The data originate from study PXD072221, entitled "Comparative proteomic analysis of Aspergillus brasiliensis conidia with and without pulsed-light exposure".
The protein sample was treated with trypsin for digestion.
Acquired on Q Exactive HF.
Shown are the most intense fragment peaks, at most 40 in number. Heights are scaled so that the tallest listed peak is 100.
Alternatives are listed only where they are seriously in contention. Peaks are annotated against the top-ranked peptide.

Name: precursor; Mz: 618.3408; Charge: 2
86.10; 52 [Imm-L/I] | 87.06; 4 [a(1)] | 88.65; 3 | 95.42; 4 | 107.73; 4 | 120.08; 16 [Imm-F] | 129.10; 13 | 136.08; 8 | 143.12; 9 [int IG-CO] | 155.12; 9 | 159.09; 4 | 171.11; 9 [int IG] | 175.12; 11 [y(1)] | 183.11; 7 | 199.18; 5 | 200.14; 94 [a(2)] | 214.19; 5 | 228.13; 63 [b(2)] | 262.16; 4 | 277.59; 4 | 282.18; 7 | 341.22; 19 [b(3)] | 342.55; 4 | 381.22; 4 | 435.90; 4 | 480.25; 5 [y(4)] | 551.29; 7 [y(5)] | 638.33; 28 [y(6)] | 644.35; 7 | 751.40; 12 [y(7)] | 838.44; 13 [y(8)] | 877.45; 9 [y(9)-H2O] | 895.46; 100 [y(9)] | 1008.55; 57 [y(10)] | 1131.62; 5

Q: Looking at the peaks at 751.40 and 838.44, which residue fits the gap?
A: Delta = 87.04; match: serine (S) (residue mass 87.03).

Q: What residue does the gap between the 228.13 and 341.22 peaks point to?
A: The gap comes to 113.09. The residue that fits is leucine or isoleucine (L/I), residue mass 113.08.

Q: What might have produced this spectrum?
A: NLIGSLSASAFR 0.99

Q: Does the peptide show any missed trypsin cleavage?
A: None present.

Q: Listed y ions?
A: y1, y4, y5, y6, y7, y8, y9 and y10.